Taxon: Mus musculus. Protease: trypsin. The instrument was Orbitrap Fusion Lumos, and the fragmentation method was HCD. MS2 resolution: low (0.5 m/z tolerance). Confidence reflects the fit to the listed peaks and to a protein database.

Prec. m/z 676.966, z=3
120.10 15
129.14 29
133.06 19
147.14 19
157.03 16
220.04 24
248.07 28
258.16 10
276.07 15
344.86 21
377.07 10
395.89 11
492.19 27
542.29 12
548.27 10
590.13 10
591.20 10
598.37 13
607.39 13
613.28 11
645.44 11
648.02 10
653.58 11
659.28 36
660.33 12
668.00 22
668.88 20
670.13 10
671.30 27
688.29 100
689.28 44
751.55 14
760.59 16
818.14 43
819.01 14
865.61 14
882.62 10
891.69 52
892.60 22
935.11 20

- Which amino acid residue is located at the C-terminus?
  It is lysine (K).

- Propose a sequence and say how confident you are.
  C(cam)SFDSSKEGNTQPVSEEK
P(correct): 99%

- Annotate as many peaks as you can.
  688.29 (y6) | 891.69 (y16²⁺) | 689.28 (y6 iso1) | 818.14 (y15²⁺) | 129.14 (y1-H2O) | 248.07 (b2) | 492.19 (y4) | 220.04 (a2) | 344.86 (y6²⁺) | 935.11 (y17²⁺) | 133.06 (a1) | 147.14 (y1) | 760.59 (y14²⁺ or b14-H2O²⁺) | 276.07 (y2) | 120.10 (Imm-F) | 607.39 (b11²⁺) | 598.37 (b11-H2O²⁺) | 258.16 (y2-H2O) | 591.20 (y5) | 377.07 (b3-H2O)